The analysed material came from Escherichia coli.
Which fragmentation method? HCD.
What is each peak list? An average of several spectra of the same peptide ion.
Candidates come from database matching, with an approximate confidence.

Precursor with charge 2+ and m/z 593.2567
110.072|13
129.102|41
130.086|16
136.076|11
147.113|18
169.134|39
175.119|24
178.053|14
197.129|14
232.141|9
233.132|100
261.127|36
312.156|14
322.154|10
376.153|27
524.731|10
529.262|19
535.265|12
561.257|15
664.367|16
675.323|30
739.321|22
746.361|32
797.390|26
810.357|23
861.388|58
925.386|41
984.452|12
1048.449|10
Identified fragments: y1 175.119; b2-CH4SO 197.129; a2 233.132; b2 261.127; b3-CH4SO 312.156; y2 322.154; b3 376.153; y4 535.265; precursor-CH4SO++ 561.257; y6-CH4SO 675.323; y6 739.321; y7-CH4SO 746.361; y7 810.357; y8-CH4SO 861.388; y8 925.386
Candidate: M(+15.99)LDAGM(+15.99)NVM(+15.99)R
P(correct): 0.99
Other contenders: -
PTMs: oxidation on M1, oxidation on M6 and oxidation on M9
Chemical formula: C45H80N14O17S3
Calculated monoisotopic mass: 1184.4988 Da
Matched intensity: 64%
Bonds covered: 6 of 9
Protein match: Pyruvate kinase I (pykF, P0AD61)